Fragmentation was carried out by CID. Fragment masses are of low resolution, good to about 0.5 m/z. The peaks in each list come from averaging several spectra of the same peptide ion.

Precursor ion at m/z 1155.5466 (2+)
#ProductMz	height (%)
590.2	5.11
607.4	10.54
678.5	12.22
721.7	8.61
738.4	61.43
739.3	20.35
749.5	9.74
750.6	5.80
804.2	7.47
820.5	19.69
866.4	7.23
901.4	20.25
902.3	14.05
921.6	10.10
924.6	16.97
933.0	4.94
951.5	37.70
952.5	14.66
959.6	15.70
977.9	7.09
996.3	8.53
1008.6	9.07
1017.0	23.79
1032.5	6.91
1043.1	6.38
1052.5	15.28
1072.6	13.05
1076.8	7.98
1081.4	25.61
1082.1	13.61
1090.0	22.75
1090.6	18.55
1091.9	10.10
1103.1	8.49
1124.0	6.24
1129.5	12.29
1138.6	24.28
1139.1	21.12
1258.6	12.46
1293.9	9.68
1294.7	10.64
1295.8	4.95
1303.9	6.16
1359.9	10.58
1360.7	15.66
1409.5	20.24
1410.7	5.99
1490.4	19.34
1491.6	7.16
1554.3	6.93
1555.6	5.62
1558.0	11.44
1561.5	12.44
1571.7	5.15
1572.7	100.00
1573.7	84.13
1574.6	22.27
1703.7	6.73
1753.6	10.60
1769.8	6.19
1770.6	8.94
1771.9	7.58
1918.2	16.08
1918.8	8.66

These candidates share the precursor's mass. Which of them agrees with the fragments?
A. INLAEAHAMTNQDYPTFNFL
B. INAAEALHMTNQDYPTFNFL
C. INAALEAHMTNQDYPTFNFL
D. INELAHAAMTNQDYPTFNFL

It is D, INELAHAAMTNQDYPTFNFL. Matched b and y ions per candidate: 18 for A, 15 for B, 15 for C and 20 for D.

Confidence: confident, 99%
Peak assignments:
b14+	1572.7
b14+ isotope	1573.7
y6+	738.4
b9+	951.5
a11+	1138.6
b19++ or y19-H2O++	1090.0
y6+ isotope	739.3
y7+	901.4
b13+	1409.5
b8+	820.5
b17++	959.6
b10+	1052.5
b9+ isotope	952.5
y7+ isotope	902.3
y10+	1258.6
b6+	678.5
b12+	1294.7
b7+	749.5
y15+	1769.8
b13+ isotope	1410.7
b7+ isotope	750.6
b14-NH3+	1555.6
b12+ isotope	1295.8